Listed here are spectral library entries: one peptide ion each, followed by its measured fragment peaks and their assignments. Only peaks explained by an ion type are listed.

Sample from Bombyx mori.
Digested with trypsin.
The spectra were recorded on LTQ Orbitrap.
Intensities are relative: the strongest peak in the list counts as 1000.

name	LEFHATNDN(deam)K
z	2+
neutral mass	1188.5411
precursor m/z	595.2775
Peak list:
215.138; 118 [a2]
262.138; 484 [y2]
400.678; 231 [y7^2]
465.207; 105 [y8-H2O^2]
474.212; 1000 [y8^2]
527.259; 127 [b4]
529.728; 138 [y9-H2O^2]
538.732; 91 [y9^2]
580.287; 282 [b5-H2O]
663.291; 682 [y6]
800.349; 409 [y7]
928.412; 678 [b8]
947.417; 241 [y8]
1043.436; 118 [b9]
$$$$
How sure: very strong

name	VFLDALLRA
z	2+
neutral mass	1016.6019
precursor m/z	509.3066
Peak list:
219.148; 302 [a2]
247.143; 129 [b2]
359.238; 88 [y3]
360.227; 53 [b3]
459.773; 39 [y8^2]
472.323; 120 [y4]
475.251; 71 [b4]
543.359; 110 [y5]
546.291; 59 [b5]
658.385; 331 [y6]
659.372; 80 [b6]
771.469; 1000 [y7]
$$$$
How sure: very strong

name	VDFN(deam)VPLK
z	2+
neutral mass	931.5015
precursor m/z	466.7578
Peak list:
187.107; 59 [a2]
215.102; 125 [b2]
357.248; 152 [y3]
359.709; 42 [y6^2]
477.200; 44 [b4]
571.342; 136 [y5]
576.266; 78 [b5]
718.410; 1000 [y6]
833.438; 163 [y7]
$$$$
How sure: very strong